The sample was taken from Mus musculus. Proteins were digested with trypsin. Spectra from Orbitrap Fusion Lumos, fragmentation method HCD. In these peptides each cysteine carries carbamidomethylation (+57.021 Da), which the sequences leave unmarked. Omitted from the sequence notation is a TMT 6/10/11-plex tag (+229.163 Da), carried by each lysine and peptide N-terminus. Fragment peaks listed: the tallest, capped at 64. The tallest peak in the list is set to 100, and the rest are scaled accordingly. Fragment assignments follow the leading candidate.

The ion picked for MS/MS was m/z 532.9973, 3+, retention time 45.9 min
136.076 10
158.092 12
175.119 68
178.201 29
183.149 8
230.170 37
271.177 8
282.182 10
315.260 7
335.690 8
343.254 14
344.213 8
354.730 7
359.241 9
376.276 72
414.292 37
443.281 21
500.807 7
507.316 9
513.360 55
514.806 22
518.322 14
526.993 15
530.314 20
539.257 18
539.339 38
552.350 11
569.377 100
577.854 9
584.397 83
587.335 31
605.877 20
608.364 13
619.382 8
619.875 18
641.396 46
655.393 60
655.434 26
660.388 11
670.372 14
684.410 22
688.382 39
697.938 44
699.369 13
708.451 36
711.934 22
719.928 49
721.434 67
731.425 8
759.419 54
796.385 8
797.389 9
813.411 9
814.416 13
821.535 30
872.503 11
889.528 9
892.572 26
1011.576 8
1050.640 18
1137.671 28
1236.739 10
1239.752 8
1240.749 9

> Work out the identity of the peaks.
  175.119 y_1 +R
  359.241 y_3 +AL
  569.377 y_5 +PI
  577.854 y_11++
  344.213 b_2 +GG
  443.281 b_3 +V
  530.314 b_4 +S
  587.335 b_5 +G
  688.382 b_6 +T
  759.419 b_7 +A
  872.503 b_8 +I
  514.806 b_9++ +R
  619.875 b_11++ +PI
  655.393 b_12++ +A
  711.934 b_13++ +L
  158.092 y_1-NH3
  271.177 y_2-NH3
  552.350 y_5-NH3
  708.451 y_6-NH3
  354.730 y_6-NH3++
  821.535 y_7-NH3
  892.572 y_8-NH3
  1050.640 y_10-NH3
  1137.671 y_11-NH3
  1236.739 y_12-NH3
  670.372 b_6-H2O
  1011.576 b_9-NH3
  660.388 a_6
  731.425 a_7
  526.993 precursor-H2O+++
  282.182 PIA internal
  230.170 cleaved tag

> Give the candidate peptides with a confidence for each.
GGVSGTAIRPIALR
Probability correct: 0.99

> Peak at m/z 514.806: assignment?
The peak at m/z 514.806 comes from b_9++, that is, the first 9 residues (GGVSGTAIR), charge 2+.

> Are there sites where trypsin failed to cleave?
None.

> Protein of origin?
Dihydropyrimidine dehydrogenase [NADP(+)] (Dpyd, Q8CHR6), residues 763 to 776.

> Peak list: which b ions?
b2, b3, b4, b5, b6, b7, b8, b9, b11, b12 and b13.